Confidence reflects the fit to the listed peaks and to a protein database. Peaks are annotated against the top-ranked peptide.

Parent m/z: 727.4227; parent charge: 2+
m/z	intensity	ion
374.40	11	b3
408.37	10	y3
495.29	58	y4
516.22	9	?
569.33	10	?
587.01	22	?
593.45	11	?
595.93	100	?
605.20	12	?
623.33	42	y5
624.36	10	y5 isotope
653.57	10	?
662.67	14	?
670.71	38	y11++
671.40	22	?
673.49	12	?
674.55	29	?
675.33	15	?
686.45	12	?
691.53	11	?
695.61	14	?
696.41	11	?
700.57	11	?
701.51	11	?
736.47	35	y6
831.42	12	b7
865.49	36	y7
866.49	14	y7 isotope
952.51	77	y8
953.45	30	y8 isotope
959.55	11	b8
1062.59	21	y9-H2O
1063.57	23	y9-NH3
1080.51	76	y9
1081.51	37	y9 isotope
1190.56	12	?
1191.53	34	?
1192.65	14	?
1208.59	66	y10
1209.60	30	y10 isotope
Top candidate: LK[Label:2H(4)]QQSELQSQVR[Label:13C(6)], probability 0.99
Modified residues: a SILAC label on K2 and a heavy SILAC label on R12
Share of listed intensity explained: 62%
Bond coverage: 9 of 11
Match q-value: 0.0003
Taxon: Homo sapiens
Measured neutral mass: 1452.831 Da

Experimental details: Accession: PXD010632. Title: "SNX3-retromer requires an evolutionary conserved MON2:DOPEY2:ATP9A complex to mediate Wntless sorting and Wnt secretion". Biological source: Homo sapiens. The digestion used trypsin. How were the spectra acquired? On LTQ Orbitrap Velos, using CID. The fragment scans are low resolution (about ±0.5 m/z).